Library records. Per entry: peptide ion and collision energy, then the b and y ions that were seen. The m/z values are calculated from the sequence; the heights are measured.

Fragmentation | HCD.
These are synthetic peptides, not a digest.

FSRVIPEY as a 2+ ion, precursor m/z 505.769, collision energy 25
BEGIN PEAKS
182.081; 42 "y1"
302.184; 3 "b5++"
311.124; 2 "y2"
350.711; 22 "b6++"
391.209; 6 "b3"
408.177; 58 "y3"
415.232; 9 "b7++"
490.277; 5 "b4"
603.361; 100 "b5"
829.457; 70 "b7"
863.462; 2 "y7"
END PEAKS

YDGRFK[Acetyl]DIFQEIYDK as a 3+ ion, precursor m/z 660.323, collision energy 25
BEGIN PEAKS
147.113; 9 "y1"
262.140; 16 "y2"
279.098; 9 "b2"
398.198; 6 "y6++"
405.201; 21 "b6++"
425.203; 30 "y3"
462.714; 66 "b7++"
471.732; 27 "y7++"
519.256; 67 "b8++"
538.287; 21 "y4"
592.790; 34 "b9++"
656.820; 24 "b10++"
667.330; 59 "y5"
721.341; 35 "b11++"
777.883; 7 "b12++"
795.388; 100 "y6"
850.936; 79 "y13++"
908.449; 91 "y14++"
924.421; 50 "b7"
942.457; 99 "y7"
1037.505; 53 "b8"
1055.541; 8 "y8"
1170.568; 10 "y9"
1184.573; 21 "b9"
END PEAKS

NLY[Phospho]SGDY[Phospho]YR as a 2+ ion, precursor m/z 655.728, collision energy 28
BEGIN PEAKS
175.119; 20 "y1"
228.134; 25 "b2"
338.182; 4 "y2"
471.164; 11 "b3"
581.212; 12 "y3"
598.707; 20 "y8++"
753.260; 36 "y5"
840.292; 64 "y6"
1083.322; 100 "y7"
END PEAKS

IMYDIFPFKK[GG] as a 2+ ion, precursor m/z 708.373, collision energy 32
BEGIN PEAKS
245.132; 43 "b2"
261.156; 21 "y1"
389.251; 28 "y2"
523.222; 23 "b4"
536.319; 12 "y3"
633.372; 100 "y4"
780.440; 54 "y5"
893.524; 18 "y6"
1008.551; 27 "y7"
1171.615; 42 "y8"
END PEAKS